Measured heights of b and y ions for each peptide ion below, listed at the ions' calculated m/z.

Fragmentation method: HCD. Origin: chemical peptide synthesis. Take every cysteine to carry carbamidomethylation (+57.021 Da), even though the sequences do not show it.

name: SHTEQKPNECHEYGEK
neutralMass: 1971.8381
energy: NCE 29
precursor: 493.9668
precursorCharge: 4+
mz: [147.113, 167.092, 225.098, 276.155, 326.146, 333.177, 356.175, 381.674, 404.701, 421.508, 450.195, 455.188, 461.690, 464.207, 493.209, 496.240, 506.893, 526.244, 547.563, 549.907, 566.571, 583.233, 583.247, 583.590, 606.259, 609.585, 625.283, 629.276, 631.759, 674.789, 695.806, 711.342, 739.310, 759.836, 762.342, 824.357, 849.352, 922.372, 1051.415, 1165.458, 1262.511]
intensity: [191, 37, 863, 19, 84, 120, 16, 48, 15, 222, 96, 126, 166, 41, 202, 325, 75, 48, 67, 61, 107, 226, 226, 845, 60, 242, 260, 54, 1000, 97, 123, 38, 59, 79, 47, 43, 28, 28, 33, 16, 21]
ion: ["y1+", "y3++", "b2+", "y2+", "b3+", "y3+", "b6++", "y6++", "b7++", "y10+++", "b11+++", "b4+", "y7++", "y11+++", "b12+++", "y4+", "y12+++", "b9++", "b13+++", "y13+++", "b14+++", "y9++", "b5+", "y14+++", "b10++", "b15+++", "y5+", "y15+++", "y10++", "b11++", "y11++", "b6+", "b12++", "y12++", "y6+", "y13++", "b14++", "y7+", "y8+", "y9+", "y10+"]

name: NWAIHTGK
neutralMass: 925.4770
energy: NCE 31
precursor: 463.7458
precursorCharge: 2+
mz: [147.113, 204.134, 278.166, 301.130, 305.182, 372.167, 406.724, 442.241, 555.325, 622.310, 626.362, 780.379, 812.441]
intensity: [150, 105, 10, 275, 315, 197, 143, 387, 445, 9, 1000, 9, 114]
ion: ["y1+", "y2+", "y5++", "b2+", "y3+", "b3+", "y7++", "y4+", "y5+", "b5+", "y6+", "b7+", "y7+"]

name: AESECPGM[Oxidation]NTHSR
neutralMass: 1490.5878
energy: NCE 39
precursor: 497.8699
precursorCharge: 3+
mz: [175.119, 201.087, 262.151, 288.119, 399.210, 409.682, 458.209, 500.258, 538.224, 614.300, 818.357, 915.410]
intensity: [218, 706, 208, 99, 249, 367, 1000, 265, 194, 345, 272, 639]
ion: ["y1+", "b2+", "y2+", "b3+", "y3+", "y7++", "y8++", "y4+", "y9++", "y5+", "y7+", "y8+"]